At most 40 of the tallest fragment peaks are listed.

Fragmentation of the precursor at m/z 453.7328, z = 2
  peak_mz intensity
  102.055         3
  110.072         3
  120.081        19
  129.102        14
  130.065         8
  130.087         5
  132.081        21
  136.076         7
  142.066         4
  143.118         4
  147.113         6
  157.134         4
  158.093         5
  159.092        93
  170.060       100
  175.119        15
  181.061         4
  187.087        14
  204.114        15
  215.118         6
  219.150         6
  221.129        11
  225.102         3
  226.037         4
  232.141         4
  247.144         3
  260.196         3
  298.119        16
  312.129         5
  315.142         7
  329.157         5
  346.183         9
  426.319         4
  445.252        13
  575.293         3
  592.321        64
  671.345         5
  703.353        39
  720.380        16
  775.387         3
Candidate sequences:
1. WQFVNGR (confidence 99%)
Monoisotopic mass: 905.4508 Da | Precursor error: +0.3 ppm | Matched intensity: 55% | Bond coverage: 6 of 6 | Protein match: 2-succinyl-5-enolpyruvyl-6-hydroxy-3-cyclohexene-1-carboxylate synthase (menD, P23970) | Location: 361-367 | Taxon: Bacillus subtilis
Annotated peaks: 175.119 is y1 +R, 232.141 is y2 +G, 346.183 is y3 +N, 445.252 is y4 +V, 592.321 is y5 +F, 720.380 is y6 +Q, 315.142 is b2 +WQ, 158.093 is y1-NH3, 329.157 is y3-NH3, 575.293 is y5-NH3, 703.353 is y6-NH3, 298.119 is b2-NH3, 219.150 is int(FV-CO), 247.144 is int(FV), 120.081 is Imm-F, 159.092 is Imm-W

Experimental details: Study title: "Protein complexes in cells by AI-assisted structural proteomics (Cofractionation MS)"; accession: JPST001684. Sample species: Bacillus subtilis subsp. subtilis str. 168. Experimental condition: strain: 168. Cleaved with trypsin. Instrument | Q Exactive.